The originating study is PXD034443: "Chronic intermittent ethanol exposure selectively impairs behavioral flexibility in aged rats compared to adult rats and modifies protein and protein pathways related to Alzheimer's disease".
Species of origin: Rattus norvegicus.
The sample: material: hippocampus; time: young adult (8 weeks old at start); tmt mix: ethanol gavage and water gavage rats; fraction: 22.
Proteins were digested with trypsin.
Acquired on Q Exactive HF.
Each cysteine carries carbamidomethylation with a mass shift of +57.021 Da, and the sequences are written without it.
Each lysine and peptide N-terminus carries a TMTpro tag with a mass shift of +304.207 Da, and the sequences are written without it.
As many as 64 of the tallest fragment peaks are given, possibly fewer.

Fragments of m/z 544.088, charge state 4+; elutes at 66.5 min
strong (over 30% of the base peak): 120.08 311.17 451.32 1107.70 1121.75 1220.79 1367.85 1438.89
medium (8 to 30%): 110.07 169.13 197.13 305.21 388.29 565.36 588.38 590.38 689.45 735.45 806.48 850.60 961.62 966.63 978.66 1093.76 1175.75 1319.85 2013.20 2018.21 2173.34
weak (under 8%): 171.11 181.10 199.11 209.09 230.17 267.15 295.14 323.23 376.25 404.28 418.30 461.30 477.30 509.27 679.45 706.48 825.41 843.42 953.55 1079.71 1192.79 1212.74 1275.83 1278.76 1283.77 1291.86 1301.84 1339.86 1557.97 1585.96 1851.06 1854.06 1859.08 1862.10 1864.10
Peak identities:
451.32: y1
588.38: y2
735.45: y3
806.48: y4
953.55: y5
418.30: b1
850.60: b2
978.66: b3
1107.70: b4
1220.79: b5
1367.85: b6
1438.89: b7
1585.96: b8
1079.71: a4
1192.79: a5
1339.86: a6
1557.97: a8
2173.34: precursor
110.07: imm. H
120.08: imm. F
305.21: intact tag
ID: LKQELFAFHK (confident, 99%)
Modified residues: only the fixed ones
Calculated mass: 2172.3241 Da
Cleavages seen: 9 of 9
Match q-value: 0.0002
Protein match: Lethal(2) giant larvae protein homolog 1 (Llgl1, G3V6I1)
Location: 18-27
Species: Rattus norvegicus
Neutral mass: 2172.323 Da
Stretches of unproven order: none